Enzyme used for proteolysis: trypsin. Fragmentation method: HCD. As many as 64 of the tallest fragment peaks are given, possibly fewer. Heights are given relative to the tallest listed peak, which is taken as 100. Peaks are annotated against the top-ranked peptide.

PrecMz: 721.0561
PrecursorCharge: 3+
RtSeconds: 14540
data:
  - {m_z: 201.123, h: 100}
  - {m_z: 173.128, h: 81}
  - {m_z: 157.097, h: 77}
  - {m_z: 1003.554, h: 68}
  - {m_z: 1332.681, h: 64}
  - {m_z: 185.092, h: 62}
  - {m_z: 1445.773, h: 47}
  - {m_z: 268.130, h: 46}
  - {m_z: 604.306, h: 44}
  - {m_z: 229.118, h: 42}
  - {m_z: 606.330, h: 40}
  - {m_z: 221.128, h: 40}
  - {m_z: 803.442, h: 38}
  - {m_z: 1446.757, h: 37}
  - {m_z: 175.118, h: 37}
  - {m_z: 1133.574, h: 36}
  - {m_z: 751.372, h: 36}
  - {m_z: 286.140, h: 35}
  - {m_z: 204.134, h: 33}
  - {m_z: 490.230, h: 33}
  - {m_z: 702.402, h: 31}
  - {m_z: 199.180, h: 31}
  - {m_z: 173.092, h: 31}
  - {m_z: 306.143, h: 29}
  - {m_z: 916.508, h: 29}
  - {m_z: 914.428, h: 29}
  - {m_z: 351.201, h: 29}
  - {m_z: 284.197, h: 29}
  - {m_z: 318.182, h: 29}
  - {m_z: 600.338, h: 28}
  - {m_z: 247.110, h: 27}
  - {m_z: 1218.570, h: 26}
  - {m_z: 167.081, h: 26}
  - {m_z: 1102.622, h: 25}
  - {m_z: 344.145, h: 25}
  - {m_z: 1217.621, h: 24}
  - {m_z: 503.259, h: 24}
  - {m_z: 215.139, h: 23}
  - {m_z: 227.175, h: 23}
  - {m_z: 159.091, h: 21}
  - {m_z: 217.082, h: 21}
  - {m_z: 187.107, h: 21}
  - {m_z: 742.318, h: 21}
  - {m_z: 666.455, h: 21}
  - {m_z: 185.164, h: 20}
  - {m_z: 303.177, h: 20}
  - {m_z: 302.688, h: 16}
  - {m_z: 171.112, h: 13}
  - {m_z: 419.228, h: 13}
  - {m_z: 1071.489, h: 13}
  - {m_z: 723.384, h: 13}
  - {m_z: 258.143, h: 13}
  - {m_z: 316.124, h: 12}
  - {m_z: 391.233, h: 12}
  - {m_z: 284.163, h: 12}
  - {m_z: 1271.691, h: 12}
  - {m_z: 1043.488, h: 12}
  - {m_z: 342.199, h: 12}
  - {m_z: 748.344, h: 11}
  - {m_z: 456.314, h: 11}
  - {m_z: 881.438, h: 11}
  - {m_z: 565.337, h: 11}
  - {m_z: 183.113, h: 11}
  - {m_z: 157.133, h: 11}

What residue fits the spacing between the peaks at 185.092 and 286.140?
For a gap of 101.048, the match is threonine (T), with residue mass 101.048.

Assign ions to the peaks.
a2 157.097
b2-18 167.081
b2 185.092
y2-17 187.107
y2 204.134
a3 258.143
b3-18 268.130
internal GLI 284.197
b3 286.140
internal TFG 306.143
internal FGL 318.182
internal LDD 344.145
y3 351.201
internal TFGL 419.228
b5 490.230
y5 565.337
y6 702.402
y13(2+) 723.384
y7 803.442
y9 1003.554
y10 1102.622
y12 1332.681
y13 1445.773

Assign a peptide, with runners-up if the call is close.
1. [+42.0106]-AATFGLILDDVSLTHLTFGK, probability 99%